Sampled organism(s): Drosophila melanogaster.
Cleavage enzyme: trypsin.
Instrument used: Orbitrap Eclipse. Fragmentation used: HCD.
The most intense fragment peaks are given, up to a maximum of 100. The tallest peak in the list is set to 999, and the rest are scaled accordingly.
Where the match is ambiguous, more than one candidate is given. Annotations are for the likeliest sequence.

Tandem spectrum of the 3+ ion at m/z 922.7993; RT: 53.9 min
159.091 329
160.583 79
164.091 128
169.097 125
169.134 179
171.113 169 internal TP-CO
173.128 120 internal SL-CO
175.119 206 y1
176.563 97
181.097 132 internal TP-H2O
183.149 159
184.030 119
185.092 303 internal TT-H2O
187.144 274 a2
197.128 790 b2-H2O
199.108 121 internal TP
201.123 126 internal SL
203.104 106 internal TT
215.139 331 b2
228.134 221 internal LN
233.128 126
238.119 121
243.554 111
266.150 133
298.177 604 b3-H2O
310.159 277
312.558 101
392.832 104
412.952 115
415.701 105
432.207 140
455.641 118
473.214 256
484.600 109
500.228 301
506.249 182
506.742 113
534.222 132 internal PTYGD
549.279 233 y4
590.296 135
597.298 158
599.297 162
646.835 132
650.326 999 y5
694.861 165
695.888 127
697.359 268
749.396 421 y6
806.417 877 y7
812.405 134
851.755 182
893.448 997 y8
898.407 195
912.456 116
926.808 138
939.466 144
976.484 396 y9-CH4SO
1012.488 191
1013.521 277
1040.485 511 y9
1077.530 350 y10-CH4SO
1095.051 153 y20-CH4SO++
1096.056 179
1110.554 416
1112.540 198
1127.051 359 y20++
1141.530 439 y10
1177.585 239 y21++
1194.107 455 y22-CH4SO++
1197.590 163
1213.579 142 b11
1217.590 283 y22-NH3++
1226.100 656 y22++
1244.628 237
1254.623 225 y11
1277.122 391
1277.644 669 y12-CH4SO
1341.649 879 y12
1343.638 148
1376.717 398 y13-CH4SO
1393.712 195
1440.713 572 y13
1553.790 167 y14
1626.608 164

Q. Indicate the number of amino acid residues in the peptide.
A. The peptide has 25 residues.

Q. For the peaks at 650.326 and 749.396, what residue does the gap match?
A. Taking the difference yields 99.070, in agreement with valine (V), residue mass 99.068.

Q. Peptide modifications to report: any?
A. Yes, it carries oxidation on M17 and carbamidomethylation on C23.

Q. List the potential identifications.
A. LTTPTYGDLNHLVSLTM(ox)SGVTTC(cam)LR
Assignment confidence: 99%
Not ruled out: n/a

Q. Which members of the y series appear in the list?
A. y1, y4, y5, y6, y7, y8, y9, y10, y11, y12, y13, y14, y20, y21 and y22.

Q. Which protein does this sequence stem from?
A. Tubulin beta-1 chain (betaTub56D, Q24560), residues 217 to 241; the same sequence is also encoded elsewhere (other genes: 2).

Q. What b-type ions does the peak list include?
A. b2 and b11.